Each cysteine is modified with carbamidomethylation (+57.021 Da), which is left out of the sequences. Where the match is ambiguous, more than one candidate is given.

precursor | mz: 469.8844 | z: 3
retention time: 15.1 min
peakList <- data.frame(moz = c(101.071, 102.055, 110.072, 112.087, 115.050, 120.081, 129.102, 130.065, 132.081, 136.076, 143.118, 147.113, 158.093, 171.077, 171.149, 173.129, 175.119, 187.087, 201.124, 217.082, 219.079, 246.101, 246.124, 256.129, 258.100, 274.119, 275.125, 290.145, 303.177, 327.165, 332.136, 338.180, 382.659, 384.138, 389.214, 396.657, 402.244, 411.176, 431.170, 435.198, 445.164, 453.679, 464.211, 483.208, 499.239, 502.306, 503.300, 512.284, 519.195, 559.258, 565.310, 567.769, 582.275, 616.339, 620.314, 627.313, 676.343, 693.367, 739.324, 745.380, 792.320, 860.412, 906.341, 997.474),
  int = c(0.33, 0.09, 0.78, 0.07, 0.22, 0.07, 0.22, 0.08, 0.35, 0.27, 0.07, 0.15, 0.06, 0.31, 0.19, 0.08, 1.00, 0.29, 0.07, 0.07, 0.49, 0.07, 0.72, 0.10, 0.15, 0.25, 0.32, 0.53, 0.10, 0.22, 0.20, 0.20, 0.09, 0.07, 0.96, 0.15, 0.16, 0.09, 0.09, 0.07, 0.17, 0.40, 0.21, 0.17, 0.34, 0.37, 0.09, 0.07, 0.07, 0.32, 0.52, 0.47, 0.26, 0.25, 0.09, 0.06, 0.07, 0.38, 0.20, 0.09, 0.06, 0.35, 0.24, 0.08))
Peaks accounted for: {"imm. E": 102.055, "imm. H": 110.072, "imm. R-NH3": 112.087, "y1-NH3": 158.093, "y1": 175.119, "a2": 246.124, "b2": 274.119, "internal-HH": 275.125, "y2": 290.145, "b5^2+": 332.136, "y3": 389.214, "b6^2+": 396.657, "b3": 411.176, "b7-NH3^2+": 445.164, "b7^2+": 453.679, "prec-NH3^3+": 464.211, "y8^2+": 499.239, "y4": 502.306, "internal-HHDE": 519.195, "y9-NH3^2+": 559.258, "y9^2+": 567.769, "y5": 616.339, "y6": 745.380, "b6": 792.320, "y7": 860.412, "b7": 906.341, "y8": 997.474}
Putative peptide: SWHHDENLVDR (0.99)
Modified residues: none
Elemental formula: C60H86N20O20
Monoisotopic mass: 1406.6327 Da
Error: -1.0 ppm
Bond coverage: 9 of 10
Species: Homo sapiens

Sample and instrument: This sample is of Homo sapiens origin. Sample details: run type: fraction series; strain: Hep3B; material: cells; health: hepatocellular carcinoma; method: Q Exactive, data-dependent LC-MS/MS; fraction: fraction 19. The fragmentation method was HCD.